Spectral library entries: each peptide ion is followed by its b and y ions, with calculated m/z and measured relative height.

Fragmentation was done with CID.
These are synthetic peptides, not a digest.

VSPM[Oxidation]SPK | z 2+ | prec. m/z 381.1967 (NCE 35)
147.113 1 y1
187.108 31 b2
239.620 1 y4²⁺
244.166 1 y2
284.160 1 b3
288.147 76 y5²⁺
331.663 4 y6²⁺
431.196 1 b4
478.233 1 y4
518.228 2 b5
575.286 100 y5
615.281 1 b6
662.318 5 y6

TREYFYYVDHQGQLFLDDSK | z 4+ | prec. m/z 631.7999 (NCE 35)
234.145 5 y2
258.156 1 b2
275.635 1 b4²⁺
289.145 3 y5²⁺
349.169 4 b5²⁺
349.172 4 y3
362.679 14 y6²⁺
387.199 1 b3
419.221 8 y7²⁺
429.882 1 y11³⁺
458.875 1 b10³⁺
464.199 20 y4
468.225 2 y12³⁺
483.251 3 y8²⁺
501.248 5 y13³⁺
501.561 5 b11³⁺
511.761 2 y9²⁺
512.232 17 b7²⁺
520.569 5 b12³⁺
550.262 9 b4
555.602 5 y14³⁺
561.766 5 b8²⁺
563.255 30 b13³⁺
577.283 57 y5
600.950 33 b14³⁺
609.956 6 y15³⁺
619.280 5 b9²⁺
644.320 3 y11²⁺
658.979 1 y16³⁺
687.667 7 b16³⁺
687.809 7 b10²⁺
697.330 9 b5
701.833 13 y12²⁺
713.334 2 y17³⁺
724.351 43 y6
751.368 27 y13²⁺
751.839 27 b11²⁺
756.348 3 y18³⁺
780.349 5 b12²⁺
793.362 2 b19³⁺
808.382 1 y19³⁺
832.899 34 y14²⁺
837.435 13 y7
844.379 94 b13²⁺
860.394 10 b6
900.921 100 b14²⁺
914.431 2 y15²⁺
965.494 1 y8
974.455 22 b15²⁺
987.965 1 y16²⁺
1022.515 1 y9
1023.457 4 b7
1030.997 1 b16²⁺
1069.497 1 y17²⁺
1088.510 1 b17²⁺
1122.526 1 b8
1134.018 1 y18²⁺
1150.574 1 y10
1237.552 1 b9
1501.728 1 y13

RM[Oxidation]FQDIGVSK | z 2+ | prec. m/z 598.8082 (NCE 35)
234.145 22 y2
252.163 1 y5²⁺
304.144 1 b2
333.213 6 y3
347.652 1 b5²⁺
390.235 13 y4
404.195 1 b6²⁺
432.705 3 b7²⁺
447.240 1 y8²⁺
451.212 1 b3
482.239 1 b8²⁺
503.319 100 y5
520.758 1 y9²⁺
525.755 3 b9²⁺
579.271 4 b4
618.346 3 y6
694.298 71 b5
746.404 1 y7
807.382 12 b6
864.403 15 b7
893.473 1 y8
963.472 32 b8
1040.508 2 y9
1050.504 11 b9

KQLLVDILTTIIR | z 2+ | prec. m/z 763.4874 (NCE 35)
257.161 4 b2
288.203 3 y2
370.245 8 b3
401.287 6 y3
462.300 1 b8²⁺
472.792 1 y8²⁺
483.329 16 b4
502.335 13 y4
563.348 1 b10²⁺
582.397 26 b5
603.382 32 y5
619.890 1 b11²⁺
635.411 1 y11²⁺
676.432 1 b12²⁺
697.424 25 b6
699.440 12 y12²⁺
716.466 44 y6
810.508 12 b7
829.551 47 y7
923.592 13 b8
944.578 100 y8
1024.640 4 b9
1043.646 80 y9
1125.688 3 b10
1156.730 52 y10
1238.772 3 b11
1269.814 61 y11
1351.856 6 b12
1397.873 20 y12

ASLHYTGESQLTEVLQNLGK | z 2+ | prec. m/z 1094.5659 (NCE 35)
317.218 1 y3
409.219 26 b4
431.261 6 y4
537.746 3 b10²⁺
559.320 17 y5
572.283 31 b5
621.856 1 y11²⁺
665.372 3 y12²⁺
672.404 40 y6
673.330 21 b6
730.352 8 b7
758.868 9 b14²⁺
771.472 33 y7
808.928 8 y15²⁺
859.394 44 b8
879.439 4 b16²⁺
890.460 1 y16²⁺
900.515 15 y8
936.460 2 b17²⁺
946.427 14 b9
958.989 67 y17²⁺
993.002 21 b18²⁺
1001.563 57 y9
1015.531 17 y18²⁺
1021.513 8 b19²⁺
1059.047 27 y19²⁺
1074.485 23 b10
1114.647 29 y10
1187.569 64 b11
1242.705 17 y11
1288.617 19 b12
1329.737 59 y12
1417.659 29 b13
1458.780 22 y13
1515.801 74 y14
1516.728 97 b14
1616.849 100 y15
1629.812 52 b15
1757.870 20 b16
1779.912 74 y16
1871.913 15 b17
1916.971 1 y17
1984.997 12 b18

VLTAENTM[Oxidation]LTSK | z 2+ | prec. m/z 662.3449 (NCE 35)
213.160 13 b2
234.145 10 y2
314.207 14 b3
335.193 18 y3
385.245 6 b4
448.277 20 y4
470.226 4 y8²⁺
505.745 1 y9²⁺
514.287 13 b5
556.269 100 y10²⁺
595.312 12 y5
612.811 15 y11²⁺
628.330 7 b6
696.360 19 y6
729.378 4 b7
810.403 43 y7
876.413 8 b8
939.445 49 y8
989.497 11 b9
1010.482 38 y9
1090.545 18 b10
1111.530 85 y10
1177.577 4 b11
1224.614 1 y11

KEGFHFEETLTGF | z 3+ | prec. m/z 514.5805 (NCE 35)
158.087 1 b3²⁺
166.086 16 y1
223.108 28 y2
258.145 1 b2
300.150 1 b5²⁺
315.166 1 b3
324.155 18 y3
373.685 1 b6²⁺
437.239 1 y4
438.206 1 b7²⁺
462.235 1 b4
502.727 19 b8²⁺
538.287 1 y5
540.753 1 y9²⁺
553.251 3 b9²⁺
599.294 1 b5
609.793 43 b10²⁺
614.288 1 y10²⁺
642.798 1 y11²⁺
660.317 100 b11²⁺
667.330 2 y6
688.828 91 b12²⁺
707.320 1 y12²⁺
746.362 1 b6
796.372 1 y7
875.405 1 b7
943.441 1 y8
1004.447 1 b8
1105.495 1 b9

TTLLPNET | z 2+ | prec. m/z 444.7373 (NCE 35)
203.103 41 b2
249.108 2 y2
316.187 18 b3
363.151 4 y3
429.271 100 b4
460.204 67 y4
526.324 3 b5
573.288 14 y5
640.366 3 b6
686.372 21 y6
769.409 9 b7
787.420 1 y7

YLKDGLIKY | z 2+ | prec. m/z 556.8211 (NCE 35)
182.081 16 y1
277.155 14 b2
297.186 1 y5²⁺
310.176 29 y2
405.250 3 b3
418.747 26 y7²⁺
423.260 6 y3
466.284 17 b8²⁺
475.289 44 y8²⁺
520.277 17 b4
536.344 1 y4
577.298 2 b5
593.366 15 y5
690.382 17 b6
708.393 24 y6
803.466 100 b7
836.488 63 y7
931.561 24 b8
949.572 6 y8

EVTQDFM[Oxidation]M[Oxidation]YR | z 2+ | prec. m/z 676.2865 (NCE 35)
229.118 2 b2
330.166 2 b3
338.182 10 y2
390.164 1 y5²⁺
447.678 1 y6²⁺
458.225 2 b4
485.218 16 y3
511.707 16 y7²⁺
562.231 100 y8²⁺
573.251 3 b5
611.765 1 y9²⁺
632.253 26 y4
720.320 2 b6
779.321 24 y5
867.355 2 b7
894.348 49 y6
1014.391 2 b8
1022.407 10 y7
1123.455 9 y8
1177.454 3 b9

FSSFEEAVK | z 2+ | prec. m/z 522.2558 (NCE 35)
147.113 1 y1
223.634 1 y4²⁺
235.108 25 b2
246.181 2 y2
288.155 1 y5²⁺
317.218 3 y3
322.140 1 b3
361.690 1 y6²⁺
405.206 6 y7²⁺
446.261 8 y4
448.722 1 y8²⁺
469.208 1 b4
575.304 20 y5
598.251 2 b5
722.372 20 y6
727.293 1 b6
798.330 2 b7
809.404 100 y7
896.436 17 y8
897.399 15 b8

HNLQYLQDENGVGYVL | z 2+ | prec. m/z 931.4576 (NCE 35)
365.193 1 b3
394.234 2 y3
451.255 4 y4
493.252 6 b4
550.324 2 y5
571.267 1 b9²⁺
607.345 4 y6
628.289 3 b10²⁺
656.315 14 b5
706.334 6 b12²⁺
721.388 4 y7
734.844 10 b13²⁺
769.399 15 b6
816.376 78 b14²⁺
850.430 6 y8
865.910 100 b15²⁺
897.458 23 b7
965.457 6 y9
1012.485 4 b8
1093.516 10 y10
1141.527 8 b9
1206.600 8 y11
1255.570 8 b10
1312.592 2 b11
1369.663 6 y12
1411.660 24 b12
1468.682 5 b13
1497.722 1 y13
1610.806 1 y14
1631.745 5 b14

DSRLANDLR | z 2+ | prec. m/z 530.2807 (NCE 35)
175.119 3 y1
203.066 1 b2
259.140 1 y4²⁺
272.148 1 b5²⁺
288.203 29 y2
294.659 1 y5²⁺
329.169 1 b6²⁺
351.201 1 y6²⁺
359.167 1 b3
386.683 1 b7²⁺
403.230 1 y3
429.251 1 y7²⁺
443.225 1 b8²⁺
472.251 1 b4
472.767 100 y8²⁺
517.273 1 y4
543.289 1 b5
588.310 2 y5
657.331 7 b6
701.394 4 y6
772.358 31 b7
857.495 1 y7
885.442 3 b8
944.527 1 y8